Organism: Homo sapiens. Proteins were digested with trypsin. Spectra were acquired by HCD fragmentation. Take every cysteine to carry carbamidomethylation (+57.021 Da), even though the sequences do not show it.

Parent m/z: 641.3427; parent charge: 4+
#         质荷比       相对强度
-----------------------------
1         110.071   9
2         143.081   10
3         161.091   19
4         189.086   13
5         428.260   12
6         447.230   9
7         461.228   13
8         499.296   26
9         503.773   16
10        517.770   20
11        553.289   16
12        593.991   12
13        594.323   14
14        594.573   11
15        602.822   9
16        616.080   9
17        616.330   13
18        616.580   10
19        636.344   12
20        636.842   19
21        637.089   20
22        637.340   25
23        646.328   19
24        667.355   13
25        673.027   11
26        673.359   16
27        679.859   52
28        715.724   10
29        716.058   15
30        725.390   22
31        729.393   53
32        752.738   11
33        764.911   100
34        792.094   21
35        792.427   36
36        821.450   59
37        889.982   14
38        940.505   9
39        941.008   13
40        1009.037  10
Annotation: 428.26 -> y4, 499.30 -> y5, 725.39 -> y7, 636.34 -> y12++, 679.86 -> y13++, 729.39 -> y14++, 764.91 -> y15++, 821.45 -> y16++, 889.98 -> y17++, 940.51 -> y18++, 1009.04 -> y19++, 673.03 -> y19+++, 715.72 -> y20+++, 792.09 -> y22+++, 594.32 -> y22++++, 616.08 -> y23++++, 189.09 -> b2, 461.23 -> b8++, 517.77 -> b9++, 553.29 -> b10++, 602.82 -> b11++, 161.09 -> a2, 636.84 -> precursor-H2O++++, 637.09 -> precursor-NH3++++, 110.07 -> immonium H, 594.57 -> y22++++ iso1, 616.33 -> y23++++ iso1, 616.58 -> y23++++ iso2, 637.34 -> precursor-NH3++++ iso1, 673.36 -> y19+++ iso1, 716.06 -> y20+++ iso1, 792.43 -> y22+++ iso1, 941.01 -> y18++ iso1
Sequence: TSTQKHTHLAVSFGRSVPEAPVGR
ID confidence: confident
Modified residues: none
Chemical formula: C111H180N36O34
Mass error: -1.8 ppm
Bond coverage: 14 of 23
Species: Homo sapiens
Order taken from the database: T3-Q4, F13-V17, P18-E19, P21-R24